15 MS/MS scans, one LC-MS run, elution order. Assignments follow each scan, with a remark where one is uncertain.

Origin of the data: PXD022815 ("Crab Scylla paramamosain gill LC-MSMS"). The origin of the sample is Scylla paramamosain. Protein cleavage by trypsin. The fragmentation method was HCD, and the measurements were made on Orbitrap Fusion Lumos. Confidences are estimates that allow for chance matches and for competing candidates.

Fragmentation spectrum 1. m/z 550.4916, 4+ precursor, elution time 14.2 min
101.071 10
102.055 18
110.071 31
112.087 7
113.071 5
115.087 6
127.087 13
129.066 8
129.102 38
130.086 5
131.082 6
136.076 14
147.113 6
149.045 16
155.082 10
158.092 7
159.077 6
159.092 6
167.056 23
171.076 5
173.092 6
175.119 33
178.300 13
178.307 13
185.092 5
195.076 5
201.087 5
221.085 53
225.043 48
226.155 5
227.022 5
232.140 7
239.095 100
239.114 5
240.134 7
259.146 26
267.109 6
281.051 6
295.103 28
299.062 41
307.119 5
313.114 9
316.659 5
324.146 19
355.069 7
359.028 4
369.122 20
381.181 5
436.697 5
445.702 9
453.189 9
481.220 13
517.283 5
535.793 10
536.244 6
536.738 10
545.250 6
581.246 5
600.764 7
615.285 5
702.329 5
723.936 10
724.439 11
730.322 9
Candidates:
1) WHEQSANEQQAEEDERGR (near certain)
Backbone bonds with an ion: 12 of 17 | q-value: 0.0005 | Order not shown by the fragments: W1-H2, S5-Q9
Assignments: [(175.119, "y1+"), (110.071, "immonium H"), (259.146, "y4++"), (324.146, "b2+"), (102.055, "immonium E"), (481.220, "y8++"), (536.738, "y9-NH3++"), (101.071, "immonium Q"), (453.189, "b3+"), (445.702, "y7++"), (112.087, "immonium R-NH3"), (232.140, "y2+"), (600.764, "y10-NH3++"), (158.092, "y1-NH3+"), (536.244, "y9-H2O++"), (545.250, "y9++"), (159.092, "immonium W"), (436.697, "y7-H2O++"), (130.086, "y3+++"), (316.659, "y5++"), (381.181, "y6++"), (615.285, "y5-NH3+"), (581.246, "b4+"), (517.283, "y4+")]

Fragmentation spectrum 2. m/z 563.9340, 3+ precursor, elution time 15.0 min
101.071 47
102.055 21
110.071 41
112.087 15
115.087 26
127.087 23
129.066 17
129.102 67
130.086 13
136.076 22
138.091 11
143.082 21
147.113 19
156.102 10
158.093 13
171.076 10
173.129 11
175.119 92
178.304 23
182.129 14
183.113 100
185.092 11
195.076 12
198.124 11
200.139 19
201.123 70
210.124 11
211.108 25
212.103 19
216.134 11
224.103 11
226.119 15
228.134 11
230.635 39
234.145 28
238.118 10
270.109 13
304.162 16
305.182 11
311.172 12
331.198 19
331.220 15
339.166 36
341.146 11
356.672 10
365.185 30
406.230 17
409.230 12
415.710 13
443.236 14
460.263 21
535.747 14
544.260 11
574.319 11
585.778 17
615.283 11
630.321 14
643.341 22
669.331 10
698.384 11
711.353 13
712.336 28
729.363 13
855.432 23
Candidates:
1) EVQVM(ox)QETPGDERR (very likely)
Backbone bonds with an ion: 6 of 13 | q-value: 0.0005 | Order not shown by the fragments: E1-M5, Q6-E7, P9-D11
Assignments: [(175.119, "y1+"), (201.123, "a2+"), (101.071, "immonium Q"), (230.635, "y3++"), (339.166, "b3-H2O+"), (365.185, "y6++"), (712.336, "y6-NH3+"), (211.108, "b2-H2O+"), (102.055, "a1+"), (460.263, "y3+"), (331.220, "y2+"), (112.087, "immonium R-NH3"), (443.236, "y3-NH3+"), (535.747, "y9-NH3++"), (270.109, "PGD internal"), (711.353, "y6-H2O+"), (729.363, "y6+"), (158.093, "y1-NH3+"), (415.710, "y7++"), (544.260, "y9++"), (615.283, "y5-NH3+"), (356.672, "y6-NH3++")]

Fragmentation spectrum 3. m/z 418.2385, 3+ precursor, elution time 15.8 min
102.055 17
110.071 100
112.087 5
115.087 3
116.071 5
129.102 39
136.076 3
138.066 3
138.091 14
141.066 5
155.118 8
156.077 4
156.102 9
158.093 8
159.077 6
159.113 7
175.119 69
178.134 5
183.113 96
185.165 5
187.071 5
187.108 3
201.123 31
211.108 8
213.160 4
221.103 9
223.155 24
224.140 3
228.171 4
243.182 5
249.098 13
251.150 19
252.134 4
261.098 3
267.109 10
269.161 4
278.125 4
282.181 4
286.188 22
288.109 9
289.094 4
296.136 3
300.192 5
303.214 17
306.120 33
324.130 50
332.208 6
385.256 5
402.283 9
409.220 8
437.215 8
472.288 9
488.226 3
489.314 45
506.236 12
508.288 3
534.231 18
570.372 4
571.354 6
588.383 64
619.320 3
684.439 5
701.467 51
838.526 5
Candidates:
1) EVGEHLVSVKR (near certain)
Backbone bonds with an ion: 7 of 10 | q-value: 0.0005 | Order not shown by the fragments: E1-E4
Assignments: [(110.071, "immonium H"), (175.119, "y1+"), (588.383, "y5+"), (701.467, "y6+"), (324.130, "GEH internal"), (489.314, "y4+"), (306.120, "GEH-H2O internal"), (201.123, "a2+"), (223.155, "HL-CO internal"), (286.188, "y2-NH3+"), (251.150, "HL internal"), (534.231, "b5-H2O+"), (303.214, "y2+"), (102.055, "a1+"), (249.098, "EH-H2O internal"), (267.109, "EH internal"), (402.283, "y3+"), (472.288, "y4-NH3+"), (158.093, "y1-NH3+"), (437.215, "GEHL internal"), (211.108, "b2-H2O+"), (159.113, "VS-CO internal"), (571.354, "y5-NH3+"), (159.077, "GE-CO internal"), (838.526, "y7+"), (684.439, "y6-NH3+"), (187.071, "GE internal"), (112.087, "immonium R-NH3"), (185.165, "LV-CO internal"), (385.256, "y3-NH3+"), (300.192, "LVS internal"), (282.181, "LVS-H2O internal"), (570.372, "y5-H2O+"), (228.171, "VK internal"), (213.160, "LV internal"), (187.108, "VS internal")]

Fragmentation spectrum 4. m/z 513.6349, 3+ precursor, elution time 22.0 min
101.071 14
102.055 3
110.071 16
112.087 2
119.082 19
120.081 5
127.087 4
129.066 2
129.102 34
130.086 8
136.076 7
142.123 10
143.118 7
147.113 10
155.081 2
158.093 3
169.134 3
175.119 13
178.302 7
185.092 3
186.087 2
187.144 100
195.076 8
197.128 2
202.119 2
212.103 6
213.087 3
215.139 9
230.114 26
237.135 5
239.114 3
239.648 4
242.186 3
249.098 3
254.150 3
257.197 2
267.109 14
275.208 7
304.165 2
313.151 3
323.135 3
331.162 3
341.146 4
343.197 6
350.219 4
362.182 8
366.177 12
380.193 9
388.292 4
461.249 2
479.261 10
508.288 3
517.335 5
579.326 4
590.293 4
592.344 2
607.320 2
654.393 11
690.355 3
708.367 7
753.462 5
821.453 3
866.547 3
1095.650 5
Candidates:
1) TITQTQLVHEIKK (near certain)
Backbone bonds with an ion: 9 of 12 | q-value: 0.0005 | Order not shown by the fragments: T1-I2, T3-Q4, T5-Q6
Assignments: [(187.144, "a2+"), (129.102, "y1-H2O+"), (110.071, "immonium H"), (101.071, "immonium Q"), (366.177, "VHE internal"), (654.393, "y5+"), (147.113, "y1+"), (479.261, "LVHE internal"), (215.139, "b2+"), (380.193, "HEI internal"), (130.086, "y1-NH3+"), (362.182, "HEI-H2O internal"), (275.208, "y2+"), (343.197, "ITQ internal"), (753.462, "y6+"), (1095.650, "y9+"), (517.335, "y4+"), (388.292, "y3+"), (350.219, "LVH internal"), (866.547, "y7+"), (102.055, "immonium E"), (508.288, "HEIK internal"), (313.151, "TQT-H2O internal"), (331.162, "TQT internal"), (257.197, "y2-H2O+"), (197.128, "b2-H2O+")]

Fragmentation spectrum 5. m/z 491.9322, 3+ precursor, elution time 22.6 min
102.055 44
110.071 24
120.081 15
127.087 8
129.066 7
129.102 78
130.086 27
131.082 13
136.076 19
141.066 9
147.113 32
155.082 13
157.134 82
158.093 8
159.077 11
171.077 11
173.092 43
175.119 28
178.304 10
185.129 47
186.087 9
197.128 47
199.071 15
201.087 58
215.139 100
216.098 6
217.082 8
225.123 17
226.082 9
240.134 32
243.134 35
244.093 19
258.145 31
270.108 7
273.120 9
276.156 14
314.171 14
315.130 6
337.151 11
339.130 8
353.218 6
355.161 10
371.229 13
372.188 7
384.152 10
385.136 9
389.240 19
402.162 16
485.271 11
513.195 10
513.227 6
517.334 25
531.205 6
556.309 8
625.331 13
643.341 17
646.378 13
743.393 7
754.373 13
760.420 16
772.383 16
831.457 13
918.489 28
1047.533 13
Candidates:
1) LAELESANEKLEK (near certain)
Backbone bonds with an ion: 11 of 12 | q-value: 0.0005 | Order not shown by the fragments: L1-A2
Assignments: [(157.134, "a2+"), (129.102, "y1-H2O+"), (185.129, "b2+"), (102.055, "immonium E"), (147.113, "y1+"), (258.145, "y2-H2O+"), (918.489, "y8+"), (130.086, "y1-NH3+"), (517.334, "y4+"), (389.240, "y3+"), (760.420, "y6+"), (402.162, "ESAN internal"), (276.156, "y2+"), (314.171, "b3+"), (1047.533, "y9+"), (646.378, "y5+"), (371.229, "y3-H2O+"), (831.457, "y7+"), (485.271, "NEKL internal"), (273.120, "SAN internal"), (743.393, "y6-NH3+"), (372.188, "NEK internal"), (315.130, "ANE internal")]

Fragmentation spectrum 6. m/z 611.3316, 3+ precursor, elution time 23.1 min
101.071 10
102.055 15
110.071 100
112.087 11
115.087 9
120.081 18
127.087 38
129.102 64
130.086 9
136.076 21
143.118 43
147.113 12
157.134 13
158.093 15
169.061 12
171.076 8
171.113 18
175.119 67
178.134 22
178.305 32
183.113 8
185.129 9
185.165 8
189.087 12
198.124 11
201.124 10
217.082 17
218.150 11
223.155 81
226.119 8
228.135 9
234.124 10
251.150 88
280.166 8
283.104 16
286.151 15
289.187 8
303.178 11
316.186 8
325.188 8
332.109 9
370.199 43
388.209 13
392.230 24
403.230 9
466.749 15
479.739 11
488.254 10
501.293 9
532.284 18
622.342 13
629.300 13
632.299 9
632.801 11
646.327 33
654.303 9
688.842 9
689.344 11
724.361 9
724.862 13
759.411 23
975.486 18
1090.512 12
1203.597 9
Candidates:
1) HLHLKLDSELNTQQR (near certain)
Backbone bonds with an ion: 11 of 14 | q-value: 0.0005 | Order not shown by the fragments: H1-L2, S8-E9, T12-Q13
Assignments: [(110.071, "immonium H"), (251.150, "b2+"), (223.155, "a2+"), (175.119, "y1+"), (370.199, "b3-H2O+"), (646.327, "y5+"), (759.411, "y6+"), (975.486, "y8+"), (532.284, "y4+"), (217.082, "SE internal"), (286.151, "y2-NH3+"), (158.093, "y1-NH3+"), (102.055, "immonium E"), (388.209, "b3+"), (629.300, "y5-NH3+"), (1090.512, "y9+"), (189.087, "SE-CO internal"), (303.178, "y2+"), (112.087, "immonium R-NH3"), (101.071, "immonium Q"), (1203.597, "y10+"), (332.109, "DSE internal"), (228.135, "LN internal"), (501.293, "b4+")]

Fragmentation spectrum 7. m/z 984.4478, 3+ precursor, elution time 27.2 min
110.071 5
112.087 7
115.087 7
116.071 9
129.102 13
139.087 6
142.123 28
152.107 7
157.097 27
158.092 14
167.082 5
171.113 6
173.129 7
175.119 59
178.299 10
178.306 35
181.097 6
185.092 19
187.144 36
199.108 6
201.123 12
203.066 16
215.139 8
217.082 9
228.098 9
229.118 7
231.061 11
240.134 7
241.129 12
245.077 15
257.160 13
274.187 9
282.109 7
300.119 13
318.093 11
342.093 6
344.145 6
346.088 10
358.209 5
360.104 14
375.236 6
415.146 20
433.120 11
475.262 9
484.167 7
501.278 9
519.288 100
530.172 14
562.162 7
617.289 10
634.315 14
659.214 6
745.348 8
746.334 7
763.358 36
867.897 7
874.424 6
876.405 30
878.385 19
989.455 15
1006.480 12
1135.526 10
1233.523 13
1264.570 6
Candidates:
1) ITPSDDDEVLDTRETEEKDEDGSTVR (very likely)
Backbone bonds with an ion: 12 of 25 | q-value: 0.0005 | Order not shown by the fragments: I1-T2, P3-D11, T12-T15, G22-S23
Assignments: [(519.288, "y5+"), (175.119, "y1+"), (187.144, "a2+"), (763.358, "y7+"), (876.405, "y15++"), (157.097, "PS-CO internal"), (415.146, "PSDD internal"), (185.092, "PS internal"), (878.385, "y8+"), (203.066, "SD internal"), (245.077, "DE internal"), (989.455, "y9-NH3+"), (530.172, "PSDDD internal"), (360.104, "DDE internal"), (634.315, "y6+"), (158.092, "y1-NH3+"), (300.119, "PSD internal"), (257.160, "y2-NH3+"), (201.123, "TV internal"), (1006.480, "y9+"), (231.061, "DD internal"), (318.093, "SDD internal"), (433.120, "SDDD internal"), (617.289, "y6-NH3+"), (1135.526, "y10+"), (346.088, "DDD internal"), (217.082, "DT internal"), (274.187, "y2+"), (501.278, "y5-H2O+"), (215.139, "b2+"), (745.348, "y7-H2O+"), (867.897, "y15-NH3++"), (229.118, "EV internal"), (746.334, "y7-NH3+"), (282.109, "PSD-H2O internal"), (112.087, "immonium R-NH3"), (173.129, "TV-CO internal"), (181.097, "TP-H2O internal"), (342.093, "DDE-H2O internal"), (199.108, "TP internal"), (375.236, "y3+"), (659.214, "PSDDDE internal"), (1264.570, "y11+"), (171.113, "TP-CO internal"), (344.145, "DEV internal"), (167.082, "PS-H2O internal"), (358.209, "y3-NH3+")]

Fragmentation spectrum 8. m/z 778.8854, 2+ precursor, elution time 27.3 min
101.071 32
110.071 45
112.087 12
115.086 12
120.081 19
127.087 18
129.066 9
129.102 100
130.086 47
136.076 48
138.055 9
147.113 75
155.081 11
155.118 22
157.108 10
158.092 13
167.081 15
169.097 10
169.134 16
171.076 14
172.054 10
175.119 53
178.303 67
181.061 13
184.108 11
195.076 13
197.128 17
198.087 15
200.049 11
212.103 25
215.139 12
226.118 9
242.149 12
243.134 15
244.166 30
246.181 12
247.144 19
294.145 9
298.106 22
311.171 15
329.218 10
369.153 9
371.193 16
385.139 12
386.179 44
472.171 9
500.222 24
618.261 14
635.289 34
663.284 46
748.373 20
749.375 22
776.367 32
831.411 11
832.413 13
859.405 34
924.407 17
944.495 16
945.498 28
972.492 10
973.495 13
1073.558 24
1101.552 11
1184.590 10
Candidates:
1) RNDNYLM(ox)LQM(ox)VK (near certain)
Backbone bonds with an ion: 6 of 11 | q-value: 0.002 | Order not shown by the fragments: R1-D3, M7-M10
Assignments: [(129.102, "y1-H2O+"), (147.113, "y1+"), (136.076, "immonium Y"), (130.086, "y1-NH3+"), (663.284, "b5+"), (386.179, "b3+"), (859.405, "b7-CH4SO+"), (635.289, "a5+"), (101.071, "immonium Q"), (776.367, "b6+"), (500.222, "b4+"), (748.373, "a6+"), (246.181, "y2+"), (112.087, "immonium R-NH3"), (329.218, "y3-CH4SO+"), (972.492, "b8-CH4SO+"), (369.153, "b3-NH3+")]

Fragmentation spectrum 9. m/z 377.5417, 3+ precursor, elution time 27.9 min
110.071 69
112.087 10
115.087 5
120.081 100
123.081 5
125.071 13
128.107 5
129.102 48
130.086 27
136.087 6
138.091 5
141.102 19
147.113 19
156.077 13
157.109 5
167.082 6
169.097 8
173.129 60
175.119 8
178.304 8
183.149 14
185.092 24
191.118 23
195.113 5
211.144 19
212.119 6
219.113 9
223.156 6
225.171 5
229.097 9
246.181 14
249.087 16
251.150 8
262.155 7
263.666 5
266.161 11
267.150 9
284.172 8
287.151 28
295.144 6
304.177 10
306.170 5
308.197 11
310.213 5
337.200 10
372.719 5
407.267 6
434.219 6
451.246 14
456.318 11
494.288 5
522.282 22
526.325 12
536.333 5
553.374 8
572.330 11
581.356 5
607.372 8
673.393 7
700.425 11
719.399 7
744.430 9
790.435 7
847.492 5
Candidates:
1) DPAFFRLHK (very likely)
Backbone bonds with an ion: 4 of 8 | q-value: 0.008 | Order not shown by the fragments: D1-A3, F5-L7
Assignments: [(120.081, "immonium F"), (110.071, "immonium H"), (129.102, "y1-H2O+"), (130.086, "y1-NH3+"), (185.092, "a2+"), (522.282, "AFFR internal"), (147.113, "y1+"), (451.246, "FFR internal"), (700.425, "y5+"), (266.161, "y2-H2O+"), (112.087, "immonium R-NH3"), (267.150, "y2-NH3+"), (284.172, "y2+"), (536.333, "y4-NH3+"), (847.492, "y6+")]

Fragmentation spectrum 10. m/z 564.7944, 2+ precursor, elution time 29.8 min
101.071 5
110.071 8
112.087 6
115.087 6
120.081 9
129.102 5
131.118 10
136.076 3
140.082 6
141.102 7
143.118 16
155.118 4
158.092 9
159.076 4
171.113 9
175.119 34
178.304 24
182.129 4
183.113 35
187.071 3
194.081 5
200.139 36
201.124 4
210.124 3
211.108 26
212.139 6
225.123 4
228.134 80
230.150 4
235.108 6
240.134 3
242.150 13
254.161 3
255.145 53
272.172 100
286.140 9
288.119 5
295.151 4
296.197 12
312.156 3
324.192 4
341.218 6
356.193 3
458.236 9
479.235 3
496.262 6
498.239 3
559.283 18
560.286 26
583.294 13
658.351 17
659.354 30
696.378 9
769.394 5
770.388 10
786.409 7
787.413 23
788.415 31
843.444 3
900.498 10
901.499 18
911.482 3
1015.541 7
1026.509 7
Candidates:
1) GLDFISPSHR (near certain)
Backbone bonds with an ion: 6 of 9 | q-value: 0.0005 | Order not shown by the fragments: G1-L2, P7-H9
Assignments: [(175.119, "y1+"), (143.118, "a2+"), (583.294, "y5+"), (286.140, "b3+"), (158.092, "y1-NH3+"), (120.081, "immonium F"), (171.113, "b2+"), (696.378, "y6+"), (110.071, "immonium H"), (496.262, "y4+"), (112.087, "immonium R-NH3"), (295.151, "y2-NH3+"), (843.444, "y7+"), (479.235, "y4-NH3+")]
Probably co-isolated: LNIQVTGEPR, charge 2, m/z 563.81; its peaks: b2+ 228.134, y2+ 272.172, b3+ 341.218, y4+ 458.236, y5+ 559.283, y6+ 658.351, y7+ 786.409

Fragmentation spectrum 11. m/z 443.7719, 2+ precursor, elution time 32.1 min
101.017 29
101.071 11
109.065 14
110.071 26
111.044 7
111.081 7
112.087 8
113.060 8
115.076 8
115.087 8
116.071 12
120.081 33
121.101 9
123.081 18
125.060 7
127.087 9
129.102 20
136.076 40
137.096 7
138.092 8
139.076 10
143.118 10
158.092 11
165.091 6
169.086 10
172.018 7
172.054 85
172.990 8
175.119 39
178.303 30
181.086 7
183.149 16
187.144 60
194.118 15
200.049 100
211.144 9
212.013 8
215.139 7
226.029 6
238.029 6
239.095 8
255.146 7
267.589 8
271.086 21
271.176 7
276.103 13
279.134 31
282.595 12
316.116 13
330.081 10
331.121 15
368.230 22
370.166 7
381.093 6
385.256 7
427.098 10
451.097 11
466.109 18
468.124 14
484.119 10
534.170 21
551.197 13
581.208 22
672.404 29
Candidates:
1) TLSSLPIR (likely)
Assignments: [(187.144, "a2+"), (175.119, "y1+"), (672.404, "y6+"), (368.230, "y3-NH3+"), (158.092, "y1-NH3+"), (112.087, "immonium R-NH3"), (385.256, "y3+"), (271.176, "y2-NH3+"), (215.139, "b2+")]

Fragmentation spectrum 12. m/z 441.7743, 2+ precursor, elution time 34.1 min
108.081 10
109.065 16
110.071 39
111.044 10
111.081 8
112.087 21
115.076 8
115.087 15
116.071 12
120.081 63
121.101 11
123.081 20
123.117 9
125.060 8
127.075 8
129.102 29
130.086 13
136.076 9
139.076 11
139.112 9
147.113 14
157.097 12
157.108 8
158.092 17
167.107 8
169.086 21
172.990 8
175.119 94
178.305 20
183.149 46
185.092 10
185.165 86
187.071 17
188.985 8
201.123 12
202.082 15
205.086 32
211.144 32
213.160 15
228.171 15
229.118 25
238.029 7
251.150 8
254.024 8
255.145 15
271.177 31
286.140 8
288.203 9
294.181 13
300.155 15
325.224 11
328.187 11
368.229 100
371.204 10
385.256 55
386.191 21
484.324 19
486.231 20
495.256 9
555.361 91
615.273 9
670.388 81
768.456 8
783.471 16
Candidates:
1) VLDAVPLR (near certain)
Backbone bonds with an ion: 7 of 7 | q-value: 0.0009 | Order not shown by the fragments: none
Assignments: [(368.229, "y3-NH3+"), (175.119, "y1+"), (555.361, "y5+"), (185.165, "a2+"), (670.388, "y6+"), (385.256, "y3+"), (183.149, "PL-CO internal"), (211.144, "PL internal"), (271.177, "y2-NH3+"), (229.118, "LD internal"), (112.087, "immonium R-NH3"), (484.324, "y4+"), (158.092, "y1-NH3+"), (187.071, "DA internal"), (783.471, "y7+"), (300.155, "LDA internal"), (213.160, "b2+"), (201.123, "LD-CO internal"), (328.187, "b3+"), (288.203, "y2+"), (286.140, "DAV internal"), (157.108, "y1-H2O+")]

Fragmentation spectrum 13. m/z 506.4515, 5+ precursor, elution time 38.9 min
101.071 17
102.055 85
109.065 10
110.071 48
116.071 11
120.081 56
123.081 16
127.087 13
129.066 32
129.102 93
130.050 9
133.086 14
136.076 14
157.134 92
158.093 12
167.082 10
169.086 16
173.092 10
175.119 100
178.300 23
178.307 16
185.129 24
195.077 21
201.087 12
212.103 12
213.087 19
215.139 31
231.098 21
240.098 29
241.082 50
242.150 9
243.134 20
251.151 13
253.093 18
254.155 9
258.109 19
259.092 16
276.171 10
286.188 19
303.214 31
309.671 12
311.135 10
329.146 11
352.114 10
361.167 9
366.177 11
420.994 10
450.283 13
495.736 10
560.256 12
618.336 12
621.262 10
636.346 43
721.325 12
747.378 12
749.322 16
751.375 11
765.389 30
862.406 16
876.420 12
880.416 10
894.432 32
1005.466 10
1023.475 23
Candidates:
1) ALEQEKDHLQEALEEEEGFKR (very likely)
Backbone bonds with an ion: 9 of 20 | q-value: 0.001 | Order not shown by the fragments: A1-L2, E3-L13
Assignments: [(175.119, "y1+"), (157.134, "a2+"), (102.055, "immonium E"), (120.081, "immonium F"), (241.082, "EE-H2O internal"), (110.071, "immonium H"), (636.346, "y5+"), (894.432, "y7+"), (215.139, "LE-CO internal"), (303.214, "y2+"), (765.389, "y6+"), (240.098, "EQ-H2O internal"), (185.129, "b2+"), (1023.475, "y8+"), (231.098, "EE-CO internal"), (243.134, "LE internal"), (286.188, "y2-NH3+"), (258.109, "EQ internal"), (253.093, "DH internal"), (101.071, "immonium Q"), (259.092, "EE internal"), (450.283, "y3+"), (251.151, "HL internal"), (158.093, "y1-NH3+"), (618.336, "y5-H2O+"), (201.087, "EA internal"), (309.671, "y5-H2O++"), (747.378, "y6-H2O+"), (876.420, "y7-H2O+"), (366.177, "DHL internal"), (329.146, "QEA internal"), (276.171, "FK internal"), (311.135, "QEA-H2O internal"), (173.092, "EA-CO internal"), (1005.466, "y8-H2O+"), (254.155, "y4++"), (242.150, "LQ internal")]

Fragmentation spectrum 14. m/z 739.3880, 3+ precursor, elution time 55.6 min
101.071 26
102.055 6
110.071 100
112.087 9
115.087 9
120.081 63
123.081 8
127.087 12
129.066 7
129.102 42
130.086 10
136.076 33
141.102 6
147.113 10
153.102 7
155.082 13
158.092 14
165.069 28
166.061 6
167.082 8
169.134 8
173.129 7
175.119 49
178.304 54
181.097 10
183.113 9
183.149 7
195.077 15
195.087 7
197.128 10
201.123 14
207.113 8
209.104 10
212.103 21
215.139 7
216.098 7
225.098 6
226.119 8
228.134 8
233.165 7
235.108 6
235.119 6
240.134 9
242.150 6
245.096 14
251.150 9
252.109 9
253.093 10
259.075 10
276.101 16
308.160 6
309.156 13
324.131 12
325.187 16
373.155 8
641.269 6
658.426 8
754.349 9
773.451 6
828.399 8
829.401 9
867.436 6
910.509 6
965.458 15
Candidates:
1) AHDYPGLLLQATATGNASFIR (very likely)
Backbone bonds with an ion: 6 of 20 | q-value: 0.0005 | Order not shown by the fragments: A1-H2, Y4-G6, L9-I20
Assignments: [(110.071, "immonium H"), (120.081, "immonium F"), (175.119, "y1+"), (136.076, "immonium Y"), (101.071, "immonium Q"), (158.092, "y1-NH3+"), (324.131, "b3+"), (209.104, "b2+"), (754.349, "b7+"), (112.087, "immonium R-NH3"), (641.269, "b6+"), (867.436, "b8+")]

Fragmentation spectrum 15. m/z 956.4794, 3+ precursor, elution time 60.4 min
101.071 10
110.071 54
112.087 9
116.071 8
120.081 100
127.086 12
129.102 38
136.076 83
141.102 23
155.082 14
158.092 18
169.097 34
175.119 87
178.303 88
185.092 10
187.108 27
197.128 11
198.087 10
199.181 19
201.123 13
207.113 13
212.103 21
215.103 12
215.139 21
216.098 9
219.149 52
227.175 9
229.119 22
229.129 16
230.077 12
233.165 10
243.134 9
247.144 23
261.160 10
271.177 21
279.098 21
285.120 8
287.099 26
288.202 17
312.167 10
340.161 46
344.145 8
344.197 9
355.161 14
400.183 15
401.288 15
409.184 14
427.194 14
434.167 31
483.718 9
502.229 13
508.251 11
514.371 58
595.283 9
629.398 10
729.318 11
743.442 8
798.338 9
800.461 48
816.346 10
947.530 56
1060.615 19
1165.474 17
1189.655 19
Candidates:
1) FVPAPGGQSSTNSAYDVEIFGNDILLR (very likely)
Backbone bonds with an ion: 12 of 26 | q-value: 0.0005 | Order not shown by the fragments: F1-V2, A4-V17
Assignments: [(120.081, "immonium F"), (175.119, "y1+"), (136.076, "immonium Y"), (514.371, "y4+"), (947.530, "y8+"), (219.149, "a2+"), (800.461, "y7+"), (340.161, "PGGQ internal"), (169.097, "PA internal"), (434.167, "FGND internal"), (187.108, "DV-CO internal"), (287.099, "GND internal"), (141.102, "PA-CO internal"), (247.144, "b2+"), (229.119, "VE internal"), (212.103, "PGG internal"), (279.098, "YD internal"), (271.177, "y2-NH3+"), (215.139, "EI-CO internal"), (1060.615, "y9+"), (1189.655, "y10+"), (199.181, "IL-CO internal"), (158.092, "y1-NH3+"), (288.202, "y2+"), (400.183, "GNDI internal"), (401.288, "y3+"), (155.082, "PG internal"), (427.194, "PGGQS internal"), (201.123, "VE-CO internal"), (127.086, "PG-CO internal"), (215.103, "DV internal"), (230.077, "ND internal"), (508.251, "PAPGGQ internal"), (197.128, "VP internal"), (233.165, "IF-CO internal"), (629.398, "y5+"), (261.160, "IF internal"), (101.071, "immonium Q"), (198.087, "QS-H2O internal"), (243.134, "EI internal"), (227.175, "IL internal"), (112.087, "immonium R-NH3"), (216.098, "QS internal"), (344.197, "b3+"), (344.145, "DVE internal"), (743.442, "y6+")]